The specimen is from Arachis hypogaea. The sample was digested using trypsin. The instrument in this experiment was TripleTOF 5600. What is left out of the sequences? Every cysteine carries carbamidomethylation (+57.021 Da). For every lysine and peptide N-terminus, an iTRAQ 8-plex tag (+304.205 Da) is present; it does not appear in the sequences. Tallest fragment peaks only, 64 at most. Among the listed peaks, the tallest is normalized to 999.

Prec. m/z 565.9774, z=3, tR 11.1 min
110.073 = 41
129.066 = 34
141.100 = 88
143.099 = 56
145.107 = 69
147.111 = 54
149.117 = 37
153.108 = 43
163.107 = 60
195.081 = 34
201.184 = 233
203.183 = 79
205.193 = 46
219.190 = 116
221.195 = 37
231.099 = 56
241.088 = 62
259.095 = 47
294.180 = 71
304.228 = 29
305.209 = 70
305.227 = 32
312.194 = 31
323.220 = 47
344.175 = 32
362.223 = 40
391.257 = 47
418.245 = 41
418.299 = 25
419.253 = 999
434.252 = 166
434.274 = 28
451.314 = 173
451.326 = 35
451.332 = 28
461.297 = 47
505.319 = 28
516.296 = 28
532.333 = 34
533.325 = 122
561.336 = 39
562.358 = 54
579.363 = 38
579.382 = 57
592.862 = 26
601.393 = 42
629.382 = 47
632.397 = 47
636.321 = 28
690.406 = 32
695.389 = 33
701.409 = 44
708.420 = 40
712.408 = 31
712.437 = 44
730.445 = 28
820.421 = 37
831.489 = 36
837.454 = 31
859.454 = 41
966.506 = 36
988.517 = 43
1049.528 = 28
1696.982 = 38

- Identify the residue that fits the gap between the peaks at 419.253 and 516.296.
  Observed difference: 97.043. Matching residue: proline (P). Residue mass: 97.053.

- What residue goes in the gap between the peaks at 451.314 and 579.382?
  The gap comes to 128.068. The residue that fits is glutamine (Q), residue mass 128.059.

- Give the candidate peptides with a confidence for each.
  #1 NPLTEEEQK 0.99

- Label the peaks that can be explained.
  451.31: y1, 579.38: y2, 708.42: y3, 837.45: y4, 966.51: y5, 419.25: b1, 516.30: b2, 629.38: b3, 730.45: b4, 988.52: b6, 562.36: y2-NH3, 690.41: y3-H2O, 820.42: y4-NH3, 1049.53: y6-H2O, 712.44: b4-H2O, 391.26: a1, 601.39: a3, 305.21: cleaved tag

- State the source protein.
  ER membrane protein complex subunit 10 (Ahy_B04g073637, A0A444ZQW5), residues 110 to 118; the same sequence is also encoded elsewhere (other genes: 1).

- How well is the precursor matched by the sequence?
  Calculation gives m/z 565.9840, hence an error of -11.6 ppm.